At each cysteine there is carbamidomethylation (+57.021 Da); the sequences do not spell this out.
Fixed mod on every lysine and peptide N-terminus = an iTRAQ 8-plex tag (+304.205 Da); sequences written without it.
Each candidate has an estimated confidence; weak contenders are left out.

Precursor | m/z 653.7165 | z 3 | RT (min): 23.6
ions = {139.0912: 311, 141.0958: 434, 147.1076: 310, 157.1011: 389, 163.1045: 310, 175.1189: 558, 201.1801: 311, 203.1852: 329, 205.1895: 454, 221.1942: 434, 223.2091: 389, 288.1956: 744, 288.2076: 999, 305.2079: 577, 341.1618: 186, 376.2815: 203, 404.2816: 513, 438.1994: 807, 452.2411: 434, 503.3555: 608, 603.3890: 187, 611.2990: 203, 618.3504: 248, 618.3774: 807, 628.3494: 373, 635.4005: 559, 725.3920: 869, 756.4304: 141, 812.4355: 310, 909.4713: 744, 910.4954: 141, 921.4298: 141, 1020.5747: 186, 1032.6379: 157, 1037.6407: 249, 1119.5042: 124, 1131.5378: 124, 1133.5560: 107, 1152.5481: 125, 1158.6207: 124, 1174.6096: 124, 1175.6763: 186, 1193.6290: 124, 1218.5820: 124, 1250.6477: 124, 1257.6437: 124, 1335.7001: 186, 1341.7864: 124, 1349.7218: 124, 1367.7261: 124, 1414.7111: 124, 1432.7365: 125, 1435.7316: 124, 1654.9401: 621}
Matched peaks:
  175.1189 y1 +R
  288.2076 y2 +I
  628.3494 y5 +PQD
  725.3920 y6 +P
  812.4355 y7 +S
  909.4713 y8 +P
  1341.7864 y9 +K
  404.2816 b1 +V
  503.3555 b2 +V
  618.3774 b3 +D
  1654.9401 b10-NH3
  376.2815 a1
  438.1994 internal-PPQD
Rank 1: VVDKPSPPQDIR
P(correct): 99%
Chemical formula: C73[13C]14H147N23[15N]2O25; Calculated monoisotopic mass: 1958.1410 Da; Explained intensity: 43%; Bond coverage: 9 of 11; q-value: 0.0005; From protein: Myosin binding protein C3 (MYBPC3, A0ABI7YZK1)

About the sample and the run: Sample source (organism): Felis catus. Experimental condition: time: 7 days post-infection. The proteins underwent trypsin digestion. The spectra were recorded on TripleTOF 5600.